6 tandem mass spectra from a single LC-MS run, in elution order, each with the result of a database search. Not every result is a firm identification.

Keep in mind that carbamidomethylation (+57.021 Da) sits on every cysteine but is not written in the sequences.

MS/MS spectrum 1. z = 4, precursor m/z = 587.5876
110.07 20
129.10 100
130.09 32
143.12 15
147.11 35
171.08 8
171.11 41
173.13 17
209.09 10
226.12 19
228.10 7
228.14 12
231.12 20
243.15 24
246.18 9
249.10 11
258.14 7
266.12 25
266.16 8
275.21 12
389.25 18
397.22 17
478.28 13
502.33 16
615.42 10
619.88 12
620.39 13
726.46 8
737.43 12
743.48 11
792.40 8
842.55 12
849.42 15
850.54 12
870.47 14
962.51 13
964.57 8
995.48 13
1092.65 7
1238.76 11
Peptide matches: {"IGSTENLKHQPGGGKVQIINKK isolated at M+1": "90%"}
Mods: none; Elemental formula: C102H176N32O31; Calculated mass: 2345.3179 Da; Cleavages seen: 10 of 21; Neutral mass: 2346.321 Da (M+1 peak); Order not fixed by the main ion series: I1-G2, T4-Q10, P11-K15
Fragment annotation: 147.11 -> y1 | 275.21 -> y2 | 389.25 -> y3 | 502.33 -> y4 | 615.42 -> y5 | 743.48 -> y6 | 842.55 -> y7 | 1238.76 -> y12 | 619.88 -> y12^2 | 171.11 -> b2 | 258.14 -> b3 | 129.10 -> y1-H2O | 130.09 -> y1-NH3 | 726.46 -> y6-NH3 | 962.51 -> b9-H2O | 143.12 -> a2 | 226.12 -> QP internal | 228.14 -> NL internal | 243.15 -> NK internal | 266.12 -> HQ internal | 266.16 -> KH internal | 397.22 -> PGGGK internal | 110.07 -> immonium H | 620.39 -> y12^2+i

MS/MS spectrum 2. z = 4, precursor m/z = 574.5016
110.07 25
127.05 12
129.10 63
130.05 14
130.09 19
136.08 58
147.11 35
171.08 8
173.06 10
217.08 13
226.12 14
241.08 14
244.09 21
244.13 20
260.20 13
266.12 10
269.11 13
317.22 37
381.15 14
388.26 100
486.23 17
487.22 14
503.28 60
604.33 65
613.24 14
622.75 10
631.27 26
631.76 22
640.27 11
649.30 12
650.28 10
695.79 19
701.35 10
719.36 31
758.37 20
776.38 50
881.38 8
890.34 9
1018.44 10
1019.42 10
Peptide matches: {"KDQGGYTMHQDQ[Deamidated]EGDTDAGLK": "50%", "KDQGGYTMHQ[Deamidated]DQEGDTDAGLK": "45%"}
The fragments leave the site open.
Neutral mass: 2293.977 Da
Fragment annotation (first sequence): 147.11 -> y1 | 260.20 -> y2 | 317.22 -> y3 | 388.26 -> y4 | 503.28 -> y5 | 604.33 -> y6 | 719.36 -> y7 | 776.38 -> y8 | 244.13 -> b2 | 486.23 -> b5 | 649.30 -> b6 | 881.38 -> b8 | 1018.44 -> b9 | 631.27 -> b11^2 | 695.79 -> b12^2 | 129.10 -> y1-H2O | 130.09 -> y1-NH3 | 701.35 -> y7-H2O | 758.37 -> y8-H2O | 226.12 -> b2-H2O | 622.75 -> b11-NH3^2 | 173.06 -> GD internal | 217.08 -> DT internal | 244.09 -> DQ internal | 266.12 -> HQ internal | 269.11 -> MH internal | 381.15 -> HQD internal | 110.07 -> immonium H | 136.08 -> immonium Y

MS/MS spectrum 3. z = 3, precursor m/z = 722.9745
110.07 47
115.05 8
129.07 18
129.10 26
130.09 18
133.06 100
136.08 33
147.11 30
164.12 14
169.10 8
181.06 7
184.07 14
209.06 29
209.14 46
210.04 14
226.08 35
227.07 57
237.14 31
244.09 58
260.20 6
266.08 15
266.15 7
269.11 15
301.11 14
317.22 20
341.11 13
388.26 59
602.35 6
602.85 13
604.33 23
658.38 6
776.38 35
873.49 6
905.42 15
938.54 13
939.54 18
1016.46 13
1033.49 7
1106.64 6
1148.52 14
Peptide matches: {"DQGGYTMHQDQEGDTDAGLK isolated at M+1": "90%"}
Mods: none; Elemental formula: C87H132N26O37S; Calculated mass: 2164.8967 Da; Cleavages seen: 11 of 19; Neutral mass: 2165.902 Da (M+1 peak); Order not fixed by the main ion series: D1-Q2, G4-Q9, G13-D14, T15-D16
Fragment annotation: 147.11 -> y1 | 260.20 -> y2 | 317.22 -> y3 | 388.26 -> y4 | 604.33 -> y6 | 776.38 -> y8 | 905.42 -> y9 | 1033.49 -> y10 | 1148.52 -> y11 | 244.09 -> b2 | 301.11 -> b3 | 129.10 -> y1-H2O | 130.09 -> y1-NH3 | 1016.46 -> y10-NH3 | 226.08 -> b2-H2O | 227.07 -> b2-NH3 | 341.11 -> b4-NH3 | 115.05 -> GG internal | 129.07 -> AG internal | 269.11 -> MH internal | 110.07 -> immonium H | 136.08 -> immonium Y

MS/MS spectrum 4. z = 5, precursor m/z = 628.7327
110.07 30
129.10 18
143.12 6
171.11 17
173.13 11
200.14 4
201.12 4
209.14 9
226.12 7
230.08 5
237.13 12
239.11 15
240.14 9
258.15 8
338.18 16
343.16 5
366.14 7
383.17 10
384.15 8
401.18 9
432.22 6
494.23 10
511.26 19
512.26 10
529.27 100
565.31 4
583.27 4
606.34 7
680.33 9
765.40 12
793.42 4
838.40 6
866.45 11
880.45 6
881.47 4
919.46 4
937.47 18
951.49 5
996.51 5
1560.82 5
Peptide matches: {"SEKLDFKDRVQSKIGSLDNITHVPGGGNK": "60%"}
Neutral mass: 3138.627 Da
Fragment annotation: 432.22 -> y5 | 529.27 -> y6 | 765.40 -> y8 | 866.45 -> y9 | 129.10 -> y1-H2O | 512.26 -> y6-NH3 | 1560.82 -> y16-H2O | 240.14 -> IGS-H2O internal | 258.15 -> IGS internal | 338.18 -> THV internal | 343.16 -> LDN internal | 383.17 -> PGGGN internal | 110.07 -> immonium H

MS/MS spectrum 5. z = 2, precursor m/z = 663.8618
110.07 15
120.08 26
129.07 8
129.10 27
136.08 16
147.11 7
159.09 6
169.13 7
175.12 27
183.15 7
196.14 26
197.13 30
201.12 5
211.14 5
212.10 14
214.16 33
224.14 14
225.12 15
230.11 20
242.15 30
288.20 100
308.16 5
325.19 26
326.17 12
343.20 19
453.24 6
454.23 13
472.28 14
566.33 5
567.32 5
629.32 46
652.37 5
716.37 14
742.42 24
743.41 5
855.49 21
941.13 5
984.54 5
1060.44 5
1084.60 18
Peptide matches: {"QITQLLPEDLR isolated at M+1": "90%"}
Mods: none; Elemental formula: C58H100N16O19; Calculated mass: 1324.7351 Da; Cleavages seen: 6 of 10; Neutral mass: 1325.709 Da (M+1 peak); Order not fixed by the main ion series: Q1-I2, P7-D9
Fragment annotation: 175.12 -> y1 | 288.20 -> y2 | 629.32 -> y5 | 855.49 -> y7 | 1084.60 -> y9 | 242.15 -> b2 | 343.20 -> b3 | 224.14 -> b2-H2O | 225.12 -> b2-NH3 | 325.19 -> b3-H2O | 326.17 -> b3-NH3 | 453.24 -> b4-H2O | 454.23 -> b4-NH3 | 566.33 -> b5-H2O | 214.16 -> a2 | 183.15 -> LP-CO internal | 211.14 -> LP internal | 212.10 -> TQ-H2O internal | 230.11 -> TQ internal

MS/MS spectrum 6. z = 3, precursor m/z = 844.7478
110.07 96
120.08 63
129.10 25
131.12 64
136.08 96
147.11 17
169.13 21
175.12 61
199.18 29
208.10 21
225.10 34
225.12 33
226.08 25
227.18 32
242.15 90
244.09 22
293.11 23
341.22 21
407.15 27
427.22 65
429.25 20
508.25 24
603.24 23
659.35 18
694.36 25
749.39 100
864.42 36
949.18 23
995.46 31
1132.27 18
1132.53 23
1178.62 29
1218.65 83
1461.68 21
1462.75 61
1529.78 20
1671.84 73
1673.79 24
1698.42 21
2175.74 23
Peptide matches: {"IQGGYENVPTIDIHMN[Deamidated]QIGFER": "90%"}
Mods: deamidation on N16; Elemental formula: C111H170N30O36S; Calculated mass: 2531.2115 Da; Error: +4.0 ppm; Cleavages seen: 8 of 21; Neutral mass: 2531.222 Da; Order not fixed by the main ion series: I1-Q2, G3-V8, P9-I13, Q17-I18, G19-E21
Fragment annotation: 175.12 -> y1 | 508.25 -> y4 | 749.39 -> y6 | 864.42 -> y7 | 995.46 -> y8 | 1132.53 -> y9 | 1671.84 -> y14 | 242.15 -> b2 | 225.12 -> b2-NH3 | 226.08 -> EN-H2O internal | 244.09 -> EN internal | 293.11 -> YE internal | 407.15 -> YEN internal | 427.22 -> PTID internal | 110.07 -> immonium H | 120.08 -> immonium F | 136.08 -> immonium Y

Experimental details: The sample originates from Homo sapiens. Proteins were digested with trypsin. Fragmented using HCD.